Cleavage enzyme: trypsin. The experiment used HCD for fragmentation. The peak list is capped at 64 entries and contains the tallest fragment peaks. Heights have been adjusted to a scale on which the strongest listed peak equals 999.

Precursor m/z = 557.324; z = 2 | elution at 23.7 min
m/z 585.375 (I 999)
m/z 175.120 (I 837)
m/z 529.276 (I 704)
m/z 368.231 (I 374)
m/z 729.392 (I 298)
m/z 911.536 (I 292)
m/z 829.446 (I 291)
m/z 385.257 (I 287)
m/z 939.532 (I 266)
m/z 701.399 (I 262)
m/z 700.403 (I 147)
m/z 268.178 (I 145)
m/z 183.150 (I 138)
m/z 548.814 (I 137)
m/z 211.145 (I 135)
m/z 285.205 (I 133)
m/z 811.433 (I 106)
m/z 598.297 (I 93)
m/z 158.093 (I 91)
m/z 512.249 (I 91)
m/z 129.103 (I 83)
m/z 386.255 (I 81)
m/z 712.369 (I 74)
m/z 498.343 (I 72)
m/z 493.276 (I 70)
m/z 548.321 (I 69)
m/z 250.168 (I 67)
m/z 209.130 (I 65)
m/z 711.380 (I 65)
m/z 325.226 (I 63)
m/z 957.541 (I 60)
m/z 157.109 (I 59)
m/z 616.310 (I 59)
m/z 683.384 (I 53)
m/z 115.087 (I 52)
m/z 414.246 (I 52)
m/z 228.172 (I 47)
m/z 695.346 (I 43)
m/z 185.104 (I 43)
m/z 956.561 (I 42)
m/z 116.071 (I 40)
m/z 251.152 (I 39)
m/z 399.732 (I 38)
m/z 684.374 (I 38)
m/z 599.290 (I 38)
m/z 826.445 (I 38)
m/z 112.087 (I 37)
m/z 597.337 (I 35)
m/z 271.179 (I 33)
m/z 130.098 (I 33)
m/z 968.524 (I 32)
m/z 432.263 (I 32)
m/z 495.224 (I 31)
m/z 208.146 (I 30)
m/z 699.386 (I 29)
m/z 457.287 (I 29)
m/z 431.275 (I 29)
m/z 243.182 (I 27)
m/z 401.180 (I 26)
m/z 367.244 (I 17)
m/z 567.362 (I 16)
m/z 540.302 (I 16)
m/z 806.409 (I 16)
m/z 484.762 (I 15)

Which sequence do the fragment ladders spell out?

The precursor, m/z 557.324 with charge state 2+, has neutral mass 1112.633 Da.

y ions: C-terminus first, starting mass water plus a proton (19.018):
y1 175.120: +156.102 = R
y3 385.257: +210.137 = a gap (could be L/I + P, in either order)
y4 498.343: +113.086 = L/I
y5 585.375: +87.032 = S
y6 700.403: +115.028 = D
y7 829.446: +129.043 = E
Taking the last y ion from MH+ leaves 284.19 = a gap (could be K + R, in either order)

b-ion series, N-terminus onward, starting at 1.007 (a proton):
b2 285.205: +284.198 = a gap (could be K + R, in either order)
b3 414.246: +129.041 = E
b4 529.276: +115.030 = D
b5 616.310: +87.034 = S
b6 729.392: +113.082 = L/I
b7 826.445: +97.053 = P
b8 939.532: +113.087 = L/I
Last b ion to MH+ minus water: 156.10 = R

Sequence with mass gaps: <gap 284.198>EDSLPLR. Mass does not tell L from I, so L stands for either.

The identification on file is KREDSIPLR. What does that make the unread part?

- KR: calculated 284.196, observed 284.198
The peptide's calculated mass is 1112.630 Da.

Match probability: 99%
Marked peaks: 175.120 is y1, 385.257 is y3, 498.343 is y4, 585.375 is y5, 700.403 is y6, 829.446 is y7, 493.276 is y8++, 285.205 is b2, 414.246 is b3, 529.276 is b4, 616.310 is b5, 729.392 is b6, 826.445 is b7, 939.532 is b8, 157.109 is y1-H2O, 158.093 is y1-NH3, 271.179 is y2-NH3, 368.231 is y3-NH3, 567.362 is y5-H2O, 811.433 is y7-H2O, 968.524 is y8-NH3, 484.762 is y8-NH3++, 268.178 is b2-NH3, 512.249 is b4-NH3, 598.297 is b5-H2O, 711.380 is b6-H2O, 712.369 is b6-NH3, 386.255 is a3, 701.399 is a6, 911.536 is a8, 548.321 is precursor-H2O++, 548.814 is precursor-NH3++, 183.150 is internal-IP-CO, 211.145 is internal-IP, 401.180 is internal-RED, 112.087 is R-NH3 immonium